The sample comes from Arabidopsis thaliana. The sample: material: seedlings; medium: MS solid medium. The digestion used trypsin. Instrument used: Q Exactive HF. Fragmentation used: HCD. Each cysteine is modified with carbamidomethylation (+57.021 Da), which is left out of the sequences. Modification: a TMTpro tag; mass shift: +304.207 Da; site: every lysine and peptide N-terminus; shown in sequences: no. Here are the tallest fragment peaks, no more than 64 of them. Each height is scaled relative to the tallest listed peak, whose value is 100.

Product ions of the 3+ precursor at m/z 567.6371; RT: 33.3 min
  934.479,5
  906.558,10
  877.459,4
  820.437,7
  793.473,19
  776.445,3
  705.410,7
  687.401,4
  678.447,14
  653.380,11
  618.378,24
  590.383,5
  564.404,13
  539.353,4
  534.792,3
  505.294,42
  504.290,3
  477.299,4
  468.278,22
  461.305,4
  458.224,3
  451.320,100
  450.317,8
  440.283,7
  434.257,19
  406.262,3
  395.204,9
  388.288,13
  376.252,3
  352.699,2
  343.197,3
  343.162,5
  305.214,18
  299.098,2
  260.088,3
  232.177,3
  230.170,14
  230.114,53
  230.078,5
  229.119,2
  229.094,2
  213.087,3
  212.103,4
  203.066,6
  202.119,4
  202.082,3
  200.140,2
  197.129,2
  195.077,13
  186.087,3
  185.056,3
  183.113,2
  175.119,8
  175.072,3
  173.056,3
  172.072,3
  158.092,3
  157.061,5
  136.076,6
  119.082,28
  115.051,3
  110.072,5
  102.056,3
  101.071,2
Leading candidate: EALSDGGNSDK
How sure: confident, 99%
Mods: only the fixed ones
Elemental formula: C58[13C]14H119N15[15N]4O27
Calculated mass: 1699.8874 Da
Explained intensity: 44%
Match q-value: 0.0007
Neutral mass: 1699.889 Da
Residues the ladder does not order: S9-D10
Identified fragments:
| m/z | ion |
|---|---|
| 102.056 | imm E |
| 229.094 | internal GGN |
| 230.078 | internal DGG |
| 260.088 | internal SDG |
| 305.214 | whole tag |
| 406.262 | a1 |
| 434.257 | b1 |
| 451.320 | y1 |
| 477.299 | a2 |
| 505.294 | b2 |
| 590.383 | a3 |
| 618.378 | b3 |
| 653.380 | y3 |
| 687.401 | b4-H2O |
| 705.410 | b4 |
| 820.437 | b5 |
| 877.459 | b6 |
| 934.479 | b7 |